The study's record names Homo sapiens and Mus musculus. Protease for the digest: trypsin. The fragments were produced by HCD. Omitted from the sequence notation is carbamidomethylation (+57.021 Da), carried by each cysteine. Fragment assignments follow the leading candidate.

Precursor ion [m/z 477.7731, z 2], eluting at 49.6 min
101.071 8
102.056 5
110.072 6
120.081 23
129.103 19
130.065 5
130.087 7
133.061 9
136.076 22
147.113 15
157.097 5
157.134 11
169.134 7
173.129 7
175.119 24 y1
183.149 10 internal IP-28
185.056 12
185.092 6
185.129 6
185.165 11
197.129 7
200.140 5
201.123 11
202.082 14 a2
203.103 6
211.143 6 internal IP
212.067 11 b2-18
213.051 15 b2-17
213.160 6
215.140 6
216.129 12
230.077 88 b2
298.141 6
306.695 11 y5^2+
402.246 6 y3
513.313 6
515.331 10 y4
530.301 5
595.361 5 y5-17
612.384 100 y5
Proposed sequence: DNIPLNLR
Conf.: almost certain
Modified residues: none
Chemical formula: C41H71N13O13
Calculated monoisotopic mass: 953.5294 Da
Precursor mass error: +2.3 ppm
Matched intensity: 54%
Bond coverage: 5 of 7
Protein's organism: Mus musculus
Observed mass: 953.532 Da
Order not fixed by the main ion series: D1-N2, N6-L7